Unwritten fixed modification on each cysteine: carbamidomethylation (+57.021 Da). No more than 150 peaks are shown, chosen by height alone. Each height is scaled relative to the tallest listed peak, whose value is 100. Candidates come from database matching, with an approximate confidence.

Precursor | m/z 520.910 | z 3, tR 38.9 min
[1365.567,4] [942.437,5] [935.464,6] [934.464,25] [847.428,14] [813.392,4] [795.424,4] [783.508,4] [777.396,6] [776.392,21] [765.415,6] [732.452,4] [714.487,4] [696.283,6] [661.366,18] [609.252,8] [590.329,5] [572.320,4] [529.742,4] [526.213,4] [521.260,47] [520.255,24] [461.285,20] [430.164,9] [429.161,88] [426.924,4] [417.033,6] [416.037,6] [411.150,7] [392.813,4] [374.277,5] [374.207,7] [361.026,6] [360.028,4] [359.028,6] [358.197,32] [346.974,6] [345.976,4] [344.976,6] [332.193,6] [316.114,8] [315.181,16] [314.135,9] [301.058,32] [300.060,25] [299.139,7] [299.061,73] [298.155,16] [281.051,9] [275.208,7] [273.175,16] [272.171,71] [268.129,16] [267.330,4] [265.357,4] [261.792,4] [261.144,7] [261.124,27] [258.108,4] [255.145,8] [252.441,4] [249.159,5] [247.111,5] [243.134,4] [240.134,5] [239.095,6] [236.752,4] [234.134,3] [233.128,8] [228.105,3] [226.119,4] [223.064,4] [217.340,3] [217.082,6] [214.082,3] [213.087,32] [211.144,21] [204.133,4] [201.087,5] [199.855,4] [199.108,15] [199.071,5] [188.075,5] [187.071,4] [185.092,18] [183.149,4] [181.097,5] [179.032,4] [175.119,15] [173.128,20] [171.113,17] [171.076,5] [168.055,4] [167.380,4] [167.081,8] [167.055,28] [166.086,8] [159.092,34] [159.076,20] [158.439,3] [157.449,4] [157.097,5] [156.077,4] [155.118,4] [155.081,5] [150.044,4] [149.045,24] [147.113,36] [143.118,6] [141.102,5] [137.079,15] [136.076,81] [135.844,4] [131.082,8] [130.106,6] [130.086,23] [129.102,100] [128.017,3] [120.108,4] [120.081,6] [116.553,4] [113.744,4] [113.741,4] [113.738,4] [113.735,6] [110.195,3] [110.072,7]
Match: PDTDPTSADAEWKK
Confidence in the match: 99%
Close rivals: none close
PTMs: none; Theoretical neutral mass: 1559.7104 Da; Share of listed intensity explained: 33%; Bond coverage: 12 of 13; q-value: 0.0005; Cleavage: one end was not made by the enzyme; Stretches of unproven order: P1-D2
Peak assignments: 147.113 y1, 275.208 y2, 461.285 y3, 590.329 y4, 661.366 y5, 776.392 y6, 847.428 y7, 934.464 y8, 213.087 b2, 314.135 b3, 429.161 b4, 526.213 b5, 129.102 y1-18, 130.086 y1-17, 572.320 y4-18, 411.150 b4-18, 609.252 b6-18, 696.283 b7-18, 185.092 a2, 258.108 int ADA, 316.114 int DAE, 159.092 immonium W, 130.106 y1-18 isotope, 430.164 b4 isotope, 777.396 y6 isotope, 935.464 y8 isotope

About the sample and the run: For digestion, trypsin was used. Instrument = Q Exactive.